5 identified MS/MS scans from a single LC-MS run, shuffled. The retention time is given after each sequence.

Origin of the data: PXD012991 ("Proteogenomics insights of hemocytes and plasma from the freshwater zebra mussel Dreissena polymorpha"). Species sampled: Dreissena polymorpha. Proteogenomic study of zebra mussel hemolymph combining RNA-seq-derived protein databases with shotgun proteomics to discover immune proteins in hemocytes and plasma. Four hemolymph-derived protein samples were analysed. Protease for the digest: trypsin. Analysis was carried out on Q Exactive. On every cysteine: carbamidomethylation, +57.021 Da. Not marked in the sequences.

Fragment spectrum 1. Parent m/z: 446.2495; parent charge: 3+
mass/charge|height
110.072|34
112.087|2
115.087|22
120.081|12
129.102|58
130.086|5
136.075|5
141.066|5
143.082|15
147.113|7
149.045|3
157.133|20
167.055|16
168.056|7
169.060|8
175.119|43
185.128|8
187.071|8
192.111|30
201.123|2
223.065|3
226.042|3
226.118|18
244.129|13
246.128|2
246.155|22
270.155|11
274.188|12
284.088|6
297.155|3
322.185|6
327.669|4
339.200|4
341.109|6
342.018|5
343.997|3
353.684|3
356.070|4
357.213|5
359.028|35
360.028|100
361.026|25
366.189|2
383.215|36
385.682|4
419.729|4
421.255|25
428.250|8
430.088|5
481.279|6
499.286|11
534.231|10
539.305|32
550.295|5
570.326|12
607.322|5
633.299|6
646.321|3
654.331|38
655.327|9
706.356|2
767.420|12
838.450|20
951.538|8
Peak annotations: 110.072 -> imm(H), 112.087 -> imm(R-NH3), 115.087 -> a2, 143.082 -> b2, 157.133 -> internal LA-CO, 175.119 -> y1, 185.128 -> internal LA, 187.071 -> internal AD, 192.111 -> y3++, 244.129 -> internal DK, 246.155 -> y2, 270.155 -> y5++, 327.669 -> y6++, 357.213 -> internal DKL, 366.189 -> y3-NH3, 383.215 -> y3, 419.729 -> y8++, 428.250 -> internal ADKL, 481.279 -> b5-H2O, 499.286 -> b5, 539.305 -> y5, 570.326 -> b6, 654.331 -> y6, 767.420 -> y7, 838.450 -> y8, 951.538 -> y9
Peptide: AADKLAIDGVHAR (99%)
tR = 28.6 min

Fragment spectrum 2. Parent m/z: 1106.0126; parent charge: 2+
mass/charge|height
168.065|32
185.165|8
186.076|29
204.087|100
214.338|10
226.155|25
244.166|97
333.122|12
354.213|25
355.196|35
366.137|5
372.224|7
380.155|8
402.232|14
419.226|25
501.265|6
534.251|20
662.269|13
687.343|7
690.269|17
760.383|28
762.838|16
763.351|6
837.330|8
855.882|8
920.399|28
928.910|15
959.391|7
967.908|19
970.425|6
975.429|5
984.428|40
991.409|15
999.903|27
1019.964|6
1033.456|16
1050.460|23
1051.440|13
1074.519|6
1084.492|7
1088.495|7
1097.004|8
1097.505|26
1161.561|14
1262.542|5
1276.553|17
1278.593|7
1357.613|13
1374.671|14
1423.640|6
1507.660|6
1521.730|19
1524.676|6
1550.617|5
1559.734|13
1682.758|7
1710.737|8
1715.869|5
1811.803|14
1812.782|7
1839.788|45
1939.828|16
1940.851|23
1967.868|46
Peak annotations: 226.155 -> y2-H2O, 244.166 -> y2, 333.122 -> b3, 354.213 -> y3-H2O, 355.196 -> y3-NH3, 372.224 -> y3, 501.265 -> y4, 662.269 -> a6, 687.343 -> y5, 690.269 -> b6, 762.838 -> b13++, 837.330 -> b7, 855.882 -> b14++, 920.399 -> b15++, 975.429 -> b16-H2O++, 984.428 -> b16++, 1019.964 -> y16++, 1050.460 -> b9, 1097.004 -> prec-H2O++, 1097.505 -> prec-NH3++, 1161.561 -> y9, 1276.553 -> b11, 1374.671 -> y11, 1423.640 -> b12, 1507.660 -> b13-NH3, 1521.730 -> y12, 1524.676 -> b13, 1682.758 -> a14, 1710.737 -> b14, 1811.803 -> a15, 1839.788 -> b15, 1967.868 -> b16
Peptide: TACYGHFGRPEFTWEQPK (99%)
tR = 50.8 min

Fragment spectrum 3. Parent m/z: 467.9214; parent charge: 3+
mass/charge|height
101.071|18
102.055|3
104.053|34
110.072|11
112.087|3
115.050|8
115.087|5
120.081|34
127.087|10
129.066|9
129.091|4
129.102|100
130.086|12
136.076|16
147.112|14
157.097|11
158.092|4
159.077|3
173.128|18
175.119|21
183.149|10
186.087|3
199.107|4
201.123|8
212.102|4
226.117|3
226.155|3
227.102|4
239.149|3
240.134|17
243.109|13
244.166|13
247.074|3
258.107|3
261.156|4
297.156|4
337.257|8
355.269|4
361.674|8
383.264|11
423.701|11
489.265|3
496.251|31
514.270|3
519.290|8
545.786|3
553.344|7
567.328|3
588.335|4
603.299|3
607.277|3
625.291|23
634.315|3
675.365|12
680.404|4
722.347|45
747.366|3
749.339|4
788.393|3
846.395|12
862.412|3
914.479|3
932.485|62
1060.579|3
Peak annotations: 101.071 -> imm(Q), 102.055 -> imm(E), 112.087 -> imm(R-NH3), 115.050 -> internal GG, 129.102 -> a2, 136.076 -> imm(Y), 157.097 -> b2, 158.092 -> y1-NH3, 175.119 -> y1, 186.087 -> internal GQ, 199.107 -> internal PE-CO, 226.155 -> internal KP, 227.102 -> internal PE, 243.109 -> internal GGQ, 361.674 -> y6++, 496.251 -> y4, 567.328 -> b6, 607.277 -> y5-H2O, 625.291 -> y5, 680.404 -> b7, 722.347 -> y6, 914.479 -> y8-H2O, 932.485 -> y8, 1060.579 -> y9
Peptide: VGGQKPIPEGYTR (99%)
Another precursor seems to contribute: LSIAGNPDDERSK (3+), giving 147.112 -> y1, 201.123 -> b2, 519.290 -> y4, 634.315 -> y5, 749.339 -> y6, 846.395 -> y7
tR = 26.8 min

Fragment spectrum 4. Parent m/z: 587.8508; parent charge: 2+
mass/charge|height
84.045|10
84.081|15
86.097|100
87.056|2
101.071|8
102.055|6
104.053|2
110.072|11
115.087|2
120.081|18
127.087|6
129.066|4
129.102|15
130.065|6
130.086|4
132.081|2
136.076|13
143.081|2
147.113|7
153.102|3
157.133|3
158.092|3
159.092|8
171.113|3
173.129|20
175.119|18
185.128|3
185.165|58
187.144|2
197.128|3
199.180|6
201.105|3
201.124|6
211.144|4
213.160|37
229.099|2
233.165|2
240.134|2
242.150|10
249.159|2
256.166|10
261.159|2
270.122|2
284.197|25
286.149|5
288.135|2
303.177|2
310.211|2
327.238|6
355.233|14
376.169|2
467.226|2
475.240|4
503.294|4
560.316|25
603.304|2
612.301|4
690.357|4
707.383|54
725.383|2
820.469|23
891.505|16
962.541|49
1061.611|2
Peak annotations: 84.045 -> imm(Q-NH3), 86.097 -> imm(L/I), 101.071 -> imm(Q), 115.087 -> internal AA-CO, 120.081 -> imm(F), 143.081 -> internal AA, 157.133 -> internal AI-CO, 158.092 -> y1-NH3, 171.113 -> internal VA, 173.129 -> internal SI-CO, 175.119 -> y1, 185.128 -> internal AI, 185.165 -> a2, 201.124 -> internal SI, 213.160 -> b2, 233.165 -> internal IF-CO, 242.150 -> internal IQ, 256.166 -> internal AAI, 261.159 -> internal IF, 284.197 -> b3, 286.149 -> y2-NH3, 303.177 -> y2, 327.238 -> a4, 355.233 -> b4, 503.294 -> y4, 560.316 -> y5, 690.357 -> y6-NH3, 707.383 -> y6, 820.469 -> y7, 891.505 -> y8, 962.541 -> y9, 1061.611 -> y10
Peptide: LVAAIFGSIQR (99%)
tR = 69.0 min

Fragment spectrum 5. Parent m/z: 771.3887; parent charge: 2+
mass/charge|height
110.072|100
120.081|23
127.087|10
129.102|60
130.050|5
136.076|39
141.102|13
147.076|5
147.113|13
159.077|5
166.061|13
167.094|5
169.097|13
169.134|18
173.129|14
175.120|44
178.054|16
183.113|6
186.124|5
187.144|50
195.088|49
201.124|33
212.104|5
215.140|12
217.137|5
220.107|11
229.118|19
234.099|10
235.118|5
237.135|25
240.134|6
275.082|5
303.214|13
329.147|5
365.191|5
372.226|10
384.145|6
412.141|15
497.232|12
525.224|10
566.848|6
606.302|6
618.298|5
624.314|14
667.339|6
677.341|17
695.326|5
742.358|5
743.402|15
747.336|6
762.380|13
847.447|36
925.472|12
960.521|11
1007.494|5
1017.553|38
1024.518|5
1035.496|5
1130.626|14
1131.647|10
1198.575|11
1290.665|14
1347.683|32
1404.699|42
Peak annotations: 110.072 -> imm(H), 159.077 -> internal GT, 167.094 -> a2, 175.120 -> y1, 195.088 -> b2, 234.099 -> b3-H2O, 275.082 -> internal GGC, 384.145 -> a4, 412.141 -> b4, 497.232 -> a5, 525.224 -> b5, 606.302 -> y6, 667.339 -> a7, 677.341 -> y7, 695.326 -> b7, 762.380 -> prec-H2O++, 847.447 -> y9, 960.521 -> y10, 1007.494 -> b11, 1017.553 -> y11, 1130.626 -> y12, 1290.665 -> y13, 1347.683 -> y14, 1404.699 -> y15
Peptide: HGGCLGLGLAAMGTAR (99%)
tR = 53.5 min